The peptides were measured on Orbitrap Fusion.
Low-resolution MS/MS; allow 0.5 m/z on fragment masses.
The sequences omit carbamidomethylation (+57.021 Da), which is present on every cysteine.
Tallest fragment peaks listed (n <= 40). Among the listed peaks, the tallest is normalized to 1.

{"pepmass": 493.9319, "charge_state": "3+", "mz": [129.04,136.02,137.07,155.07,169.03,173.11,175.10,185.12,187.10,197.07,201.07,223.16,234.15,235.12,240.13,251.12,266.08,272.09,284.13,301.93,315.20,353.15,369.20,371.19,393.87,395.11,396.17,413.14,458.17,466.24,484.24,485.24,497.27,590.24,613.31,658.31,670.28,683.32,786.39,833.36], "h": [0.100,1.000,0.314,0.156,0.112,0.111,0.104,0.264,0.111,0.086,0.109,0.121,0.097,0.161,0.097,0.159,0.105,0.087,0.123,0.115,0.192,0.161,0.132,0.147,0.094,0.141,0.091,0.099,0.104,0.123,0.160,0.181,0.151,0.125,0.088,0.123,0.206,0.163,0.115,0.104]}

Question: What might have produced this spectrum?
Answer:
1. K(+8)PHIYYGSLEEK(+8) (high, 99%)

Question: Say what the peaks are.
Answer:
  155.07 y_1
  284.13 y_2
  413.14 y_3
  613.31 y_5
  670.28 y_6
  833.36 y_7
  234.15 b_2
  371.19 b_3
  484.24 b_4
  266.08 y_2-H2O
  395.11 y_3-H2O
  353.15 b_3-H2O
  466.24 b_4-H2O
  136.02 immonium Y

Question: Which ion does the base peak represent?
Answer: For m/z 136.02, the assignment is immonium Y: the immonium ion of tyrosine.

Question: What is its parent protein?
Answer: U4/U6 small nuclear ribonucleoprotein Prp4 (PRPF4, O43172), residues 27 to 38.

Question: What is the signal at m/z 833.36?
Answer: Peak at m/z 833.36, assigned y_7: the last 7 residues (YGSLEEK), charge 1+.